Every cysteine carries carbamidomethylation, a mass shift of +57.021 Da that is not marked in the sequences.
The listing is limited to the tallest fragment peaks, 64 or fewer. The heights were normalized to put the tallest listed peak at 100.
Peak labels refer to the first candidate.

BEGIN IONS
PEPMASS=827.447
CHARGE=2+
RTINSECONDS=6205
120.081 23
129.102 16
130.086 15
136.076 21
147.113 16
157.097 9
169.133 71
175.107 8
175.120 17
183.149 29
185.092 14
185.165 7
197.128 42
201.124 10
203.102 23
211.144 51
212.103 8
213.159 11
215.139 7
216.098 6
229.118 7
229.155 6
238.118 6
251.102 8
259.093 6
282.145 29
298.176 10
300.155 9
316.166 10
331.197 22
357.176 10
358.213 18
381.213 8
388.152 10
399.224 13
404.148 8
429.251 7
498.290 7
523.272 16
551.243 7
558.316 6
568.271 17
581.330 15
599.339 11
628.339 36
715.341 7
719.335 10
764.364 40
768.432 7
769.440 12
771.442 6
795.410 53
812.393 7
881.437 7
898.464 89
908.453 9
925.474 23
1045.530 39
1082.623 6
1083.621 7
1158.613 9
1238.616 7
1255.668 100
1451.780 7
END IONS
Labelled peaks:
ion	m/z
Imm-F	120.08
y1-18	129.10
y1-17	130.09
y1	147.11
int PV-28	169.13
a2	175.11
int PL-28	183.15
b2-18	185.09
int PV	197.13
b2	203.10
int PL	211.14
int PN	212.10
b3-18	282.15
int TPV	298.18
b3	300.16
y3	331.20
int ENL	357.18
int PLF	358.21
b4-18	381.21
b4	399.22
y9^2	523.27
int PNENL	568.27
y11^2	628.34
y8-17	881.44
y8	898.46
y9	1045.53
y10	1158.61
y11	1255.67
y13	1451.78
Rank 1: TTPVPLFPNENLPSK 99%
Mods: none
Molecular formula: C76H120N18O23
Bonds covered: 8 of 14
Source protein: La-related protein 6 (Larp6, Q8BN59)
Protein positions: 170-184
Species: Mus musculus
Measured neutral mass: 1652.879 Da
Stretches of unproven order: P8-L12, P13-S14

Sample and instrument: The sample analysed here came from Mus musculus. The sample: material: whole brain; genotype: wild type (Grb2 fl/fl control). Cleavage enzyme: trypsin. Note that the data were acquired on Q Exactive Plus with HCD fragmentation.